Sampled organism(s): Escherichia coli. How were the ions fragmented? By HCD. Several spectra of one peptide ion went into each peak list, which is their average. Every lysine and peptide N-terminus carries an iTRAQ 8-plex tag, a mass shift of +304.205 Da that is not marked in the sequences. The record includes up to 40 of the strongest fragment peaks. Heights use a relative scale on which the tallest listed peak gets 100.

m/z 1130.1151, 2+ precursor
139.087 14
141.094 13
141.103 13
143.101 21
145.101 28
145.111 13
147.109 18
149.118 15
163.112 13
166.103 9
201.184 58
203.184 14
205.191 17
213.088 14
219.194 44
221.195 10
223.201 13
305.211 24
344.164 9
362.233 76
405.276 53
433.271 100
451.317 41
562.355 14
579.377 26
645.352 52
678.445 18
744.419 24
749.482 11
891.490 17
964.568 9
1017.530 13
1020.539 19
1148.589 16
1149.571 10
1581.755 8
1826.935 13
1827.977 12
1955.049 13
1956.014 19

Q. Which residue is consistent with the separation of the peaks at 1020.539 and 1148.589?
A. Difference 128.050, in line with glutamine (Q) (residue mass 128.059).

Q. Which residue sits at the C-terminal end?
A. Lysine (K)

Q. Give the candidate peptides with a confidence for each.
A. GAPDVFEQFNTAVQK
Estimated confidence: 99%

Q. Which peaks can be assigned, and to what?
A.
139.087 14 unassigned
141.094 13 unassigned
141.103 13 unassigned
143.101 21 unassigned
145.101 28 unassigned
145.111 13 unassigned
147.109 18 unassigned
149.118 15 unassigned
163.112 13 unassigned
166.103 9 unassigned
201.184 58 unassigned
203.184 14 unassigned
205.191 17 unassigned
213.088 14 internal-PD
219.194 44 unassigned
221.195 10 unassigned
223.201 13 unassigned
305.211 24 intact tag
344.164 9 unassigned
362.233 76 b1
405.276 53 a2
433.271 100 b2
451.317 41 y1
562.355 14 y2-NH3
579.377 26 y2
645.352 52 b4
678.445 18 y3
744.419 24 b5
749.482 11 y4
891.490 17 b6
964.568 9 y6
1017.530 13 unassigned
1020.539 19 b7
1148.589 16 b8
1149.571 10 unassigned
1581.755 8 unassigned
1826.935 13 y13
1827.977 12 unassigned
1955.049 13 unassigned
1956.014 19 unassigned

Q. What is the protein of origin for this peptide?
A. Leucine-responsive regulatory protein (lrp, P0ACJ0), residues 85 to 99.

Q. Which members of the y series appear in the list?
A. y1, y2, y3, y4, y6 and y13.

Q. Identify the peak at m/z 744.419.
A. Peak m/z 744.419 -> b5: the first 5 residues (GAPDV), charge 1+.